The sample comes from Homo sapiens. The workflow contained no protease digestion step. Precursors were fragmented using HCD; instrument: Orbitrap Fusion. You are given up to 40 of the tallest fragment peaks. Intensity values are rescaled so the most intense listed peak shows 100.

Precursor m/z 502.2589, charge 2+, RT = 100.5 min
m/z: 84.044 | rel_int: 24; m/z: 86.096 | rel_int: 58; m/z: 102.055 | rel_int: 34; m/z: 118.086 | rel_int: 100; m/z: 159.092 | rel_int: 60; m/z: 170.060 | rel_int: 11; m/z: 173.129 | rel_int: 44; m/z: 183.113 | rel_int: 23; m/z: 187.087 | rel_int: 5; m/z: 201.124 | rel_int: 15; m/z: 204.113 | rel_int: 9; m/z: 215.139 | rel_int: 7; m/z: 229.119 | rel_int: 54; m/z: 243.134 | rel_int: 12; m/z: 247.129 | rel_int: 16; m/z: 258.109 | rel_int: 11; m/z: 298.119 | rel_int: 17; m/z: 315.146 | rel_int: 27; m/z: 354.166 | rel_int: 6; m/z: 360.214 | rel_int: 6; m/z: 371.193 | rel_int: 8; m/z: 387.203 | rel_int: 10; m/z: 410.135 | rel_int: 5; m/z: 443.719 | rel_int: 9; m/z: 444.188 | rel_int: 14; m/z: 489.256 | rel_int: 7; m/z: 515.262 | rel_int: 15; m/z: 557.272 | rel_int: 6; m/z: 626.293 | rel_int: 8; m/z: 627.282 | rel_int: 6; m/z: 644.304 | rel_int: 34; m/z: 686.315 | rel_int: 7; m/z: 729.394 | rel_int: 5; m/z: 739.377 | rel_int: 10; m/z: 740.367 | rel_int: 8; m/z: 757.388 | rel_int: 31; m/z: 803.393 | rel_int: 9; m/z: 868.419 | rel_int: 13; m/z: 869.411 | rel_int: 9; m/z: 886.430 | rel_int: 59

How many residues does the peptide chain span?
The peptide has 8 residues.

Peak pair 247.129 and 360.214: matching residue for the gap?
The observed gap, 113.085, agrees with the residue mass of leucine or isoleucine (L/I), 113.084.

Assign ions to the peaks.
118.09  y(1) +V
247.13  y(2) +E
360.21  y(3) +L
489.26  y(4) +E
803.39  y(6) +WQ
201.12  b(2) +SL
387.20  b(3) +W
515.26  b(4) +Q
644.30  b(5) +E
757.39  b(6) +L
886.43  b(7) +E
229.12  y(2)-18
183.11  b(2)-18
626.29  b(5)-18
627.28  b(5)-17
739.38  b(6)-18
740.37  b(6)-17
868.42  b(7)-18
869.41  b(7)-17
173.13  a(2)
729.39  a(6)
215.14  int EL-28
243.13  int EL
258.11  int QE
315.15  int WQ
371.19  int QEL
444.19  int WQE
557.27  int LWQE
84.04  imm. E-18
86.10  imm. L/I
102.06  imm. E
159.09  imm. W

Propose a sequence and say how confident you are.
  SLWQELEV [99%]

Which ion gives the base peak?
m/z 118.086, ion y(1), the last residue (V), charge 1+.